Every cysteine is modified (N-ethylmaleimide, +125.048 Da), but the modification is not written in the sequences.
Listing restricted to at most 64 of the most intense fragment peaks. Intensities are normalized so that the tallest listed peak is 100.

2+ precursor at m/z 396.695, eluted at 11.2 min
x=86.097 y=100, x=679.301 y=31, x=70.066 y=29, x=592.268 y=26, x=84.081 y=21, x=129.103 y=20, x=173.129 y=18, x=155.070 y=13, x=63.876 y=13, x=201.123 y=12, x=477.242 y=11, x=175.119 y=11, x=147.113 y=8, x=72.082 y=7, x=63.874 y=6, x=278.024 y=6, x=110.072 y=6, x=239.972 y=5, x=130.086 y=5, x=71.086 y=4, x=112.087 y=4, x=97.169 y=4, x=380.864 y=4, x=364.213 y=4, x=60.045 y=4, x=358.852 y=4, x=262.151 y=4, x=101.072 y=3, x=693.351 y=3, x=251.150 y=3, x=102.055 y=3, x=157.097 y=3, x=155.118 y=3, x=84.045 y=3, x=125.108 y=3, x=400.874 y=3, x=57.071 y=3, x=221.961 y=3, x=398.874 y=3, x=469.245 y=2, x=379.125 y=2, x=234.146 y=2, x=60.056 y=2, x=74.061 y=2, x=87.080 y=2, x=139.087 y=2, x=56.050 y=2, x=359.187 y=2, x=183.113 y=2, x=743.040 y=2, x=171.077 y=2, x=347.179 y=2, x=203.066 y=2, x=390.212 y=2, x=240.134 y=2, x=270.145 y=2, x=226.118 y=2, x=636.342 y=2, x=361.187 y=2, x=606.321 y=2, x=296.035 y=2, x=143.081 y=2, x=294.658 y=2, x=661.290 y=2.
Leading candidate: LSDSQSR
ID confidence: almost certain
Alternatives: none
Chemical formula: C30H53N11O14; Matched intensity: 50%; Backbone bonds with an ion: 6 of 6; Source protein: Protein transport protein Sec31A (Sec31, A0A0B4LEZ1); Location: 200-206; Protein's organism: Drosophila melanogaster; Order taken from the database: none
What each peak is: 175.119 (y1); 262.151 (y2); 390.212 (y3); 477.242 (y4); 592.268 (y5); 679.301 (y6); 201.123 (b2); 661.290 (y6-H2O); 183.113 (b2-H2O); 173.129 (a2); 203.066 (internal-SD); 60.045 (immonium S); 84.045 (immonium Q-NH3); 86.097 (immonium L/I); 101.072 (immonium Q); 112.087 (immonium R-NH3)

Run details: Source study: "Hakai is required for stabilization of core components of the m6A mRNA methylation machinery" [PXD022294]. The origin of the sample is Drosophila melanogaster. Sample details: strain: S2R+; material: cells; genotype: control knockdown (lacZ dsRNA). Proteins were subjected to digestion with trypsin. The spectra come from Q Exactive Plus, and fragmentation was by HCD.